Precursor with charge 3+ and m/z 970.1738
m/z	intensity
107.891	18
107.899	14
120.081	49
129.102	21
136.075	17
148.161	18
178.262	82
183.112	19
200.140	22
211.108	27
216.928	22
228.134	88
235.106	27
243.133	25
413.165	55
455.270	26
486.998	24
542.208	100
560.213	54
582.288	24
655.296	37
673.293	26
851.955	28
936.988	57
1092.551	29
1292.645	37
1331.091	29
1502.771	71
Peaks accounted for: y10 1092.551, y12 1292.645, y14 1502.771, y18++ 936.988, b2 228.134, b4 455.270, y1-H2O 129.102, b2-NH3 211.108, a2 200.140, internal FS 235.106, F immonium 120.081, Y immonium 136.075
Candidates:
1. VQVQFSYAIGIAEPLSLHVDTYGTATK (tentative)
Neutral mass: 2907.500 Da

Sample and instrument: Experimental condition: organism: Saccharomyces cerevisiae. Proteins were cut into peptides with trypsin. Acquired with HCD fragmentation.